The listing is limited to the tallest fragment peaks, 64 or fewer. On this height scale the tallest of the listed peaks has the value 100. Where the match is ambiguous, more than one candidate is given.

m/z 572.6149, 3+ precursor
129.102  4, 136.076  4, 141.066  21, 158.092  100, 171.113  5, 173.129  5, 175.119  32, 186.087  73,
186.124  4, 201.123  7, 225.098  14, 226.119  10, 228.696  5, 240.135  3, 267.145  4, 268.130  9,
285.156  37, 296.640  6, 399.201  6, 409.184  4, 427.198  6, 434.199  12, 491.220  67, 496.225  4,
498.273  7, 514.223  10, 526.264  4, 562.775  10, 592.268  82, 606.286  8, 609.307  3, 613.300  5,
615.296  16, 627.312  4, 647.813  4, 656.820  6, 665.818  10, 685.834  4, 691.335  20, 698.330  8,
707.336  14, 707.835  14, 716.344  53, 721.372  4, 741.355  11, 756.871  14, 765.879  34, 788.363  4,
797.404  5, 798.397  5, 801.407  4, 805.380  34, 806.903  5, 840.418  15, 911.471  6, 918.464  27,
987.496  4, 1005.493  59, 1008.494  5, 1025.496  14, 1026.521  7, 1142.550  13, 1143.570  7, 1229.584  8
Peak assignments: 158.092 [a_2+], 171.113 [AV internal], 173.129 [VT-CO internal], 175.119 [y_1+], 186.087 [b_2+], 201.123 [VT internal], 225.098 [SH internal], 267.145 [b_3-H2O+], 268.130 [b_3-NH3+], 285.156 [b_3+], 296.640 [y_6++], 434.199 [y_4+], 491.220 [y_5+], 562.775 [y_11-H2O++], 592.268 [y_6+], 606.286 [y_12-H2O++], 615.296 [y_12++], 656.820 [y_13-H2O++], 665.818 [y_13++], 691.335 [y_7+], 707.336 [y_14-H2O++], 707.835 [y_14-NH3++], 716.344 [y_14++], 756.871 [y_15-H2O++], 765.879 [y_15++], 805.380 [y_8+], 918.464 [y_9+], 1005.493 [y_10+], 1025.496 [b_10+], 1142.550 [y_11+], 1229.584 [y_12+]
Rank 1: NAVTTSHSLNVTGGSDR
Posterior probability: 99%
PTMs: none
Elemental formula: C68H114N24O28
Explained intensity: 80%
Measured neutral mass: 1714.823 Da
Stretches of unproven order: N1-A2, G14-D16

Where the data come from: Proteolysis was carried out with trypsin. Precursors were fragmented using HCD; instrument: Q Exactive HF.